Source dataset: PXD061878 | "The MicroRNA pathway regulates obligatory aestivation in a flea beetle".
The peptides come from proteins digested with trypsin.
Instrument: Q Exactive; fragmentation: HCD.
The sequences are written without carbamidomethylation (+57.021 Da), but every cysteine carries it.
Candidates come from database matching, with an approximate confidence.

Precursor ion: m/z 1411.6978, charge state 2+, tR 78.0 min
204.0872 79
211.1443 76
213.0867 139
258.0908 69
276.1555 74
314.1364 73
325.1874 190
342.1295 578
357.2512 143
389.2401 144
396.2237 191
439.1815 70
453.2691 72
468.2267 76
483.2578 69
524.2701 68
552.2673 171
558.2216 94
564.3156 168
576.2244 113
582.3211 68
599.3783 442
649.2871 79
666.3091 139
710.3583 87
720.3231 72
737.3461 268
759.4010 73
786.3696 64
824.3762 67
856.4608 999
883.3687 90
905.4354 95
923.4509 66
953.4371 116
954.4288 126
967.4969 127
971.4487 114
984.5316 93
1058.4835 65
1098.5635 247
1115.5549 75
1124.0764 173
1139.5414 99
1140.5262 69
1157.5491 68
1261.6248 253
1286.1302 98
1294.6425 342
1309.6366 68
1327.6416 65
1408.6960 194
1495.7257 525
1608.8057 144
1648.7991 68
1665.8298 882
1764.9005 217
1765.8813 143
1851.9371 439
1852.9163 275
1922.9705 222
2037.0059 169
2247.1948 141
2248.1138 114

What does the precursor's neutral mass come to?
The expression (m/z − 1.00728) × 2 evaluates to 2821.381 Da.

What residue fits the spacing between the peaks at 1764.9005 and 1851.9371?
The interval measures 87.0366 and matches serine (S), residue mass 87.0320.

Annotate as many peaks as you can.
PL internal (211.1443); PD internal (213.0867); PC internal (258.0908); y2 (276.1555); PLN internal (325.1874); PDE internal (342.1295); y3 (389.2401); PLNA internal (396.2237); PDEP internal (439.1815); PLLE internal (453.2691); PCPL internal (468.2267); PLNAS internal (483.2578); PDEPL internal (552.2673); b5-H2O (558.2216); b5 (576.2244); PLNASV internal (582.3211); y5 (599.3783); PDEPLN internal (666.3091); PCPLLE internal (710.3583); y6 (759.4010); b7 (786.3696); y7 (856.4608); b9-H2O (953.4371); b9-NH3 (954.4288); y8-NH3 (967.4969); b9 (971.4487); b10 (1058.4835); y9 (1098.5635); y20-NH3(2+) (1115.5549); y20(2+) (1124.0764); b11-H2O (1139.5414); b11-NH3 (1140.5262); b11 (1157.5491); y10 (1261.6248); y23-NH3(2+) (1286.1302); y23(2+) (1294.6425); b13-H2O (1309.6366); b13 (1327.6416); y11 (1408.6960); y12 (1495.7257); y13 (1608.8057); y14-NH3 (1648.7991); y14 (1665.8298); y15 (1764.9005); y16 (1851.9371); y17 (1922.9705); y18 (2037.0059)

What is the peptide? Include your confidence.
SFPDEPLNASVGLSFYNQPCPLLEK (90%)

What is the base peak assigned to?
m/z 856.4608 is identified as y7, representing the last 7 residues (PCPLLEK), charge 1+.

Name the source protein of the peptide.
aralkylamine N-acetyltransferase (PSYICH_LOCUS11427, A0A9P0CZ93), residues 27 to 51.

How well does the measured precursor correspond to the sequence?
A theoretical m/z of 1411.6889 puts the error at +6.3 ppm.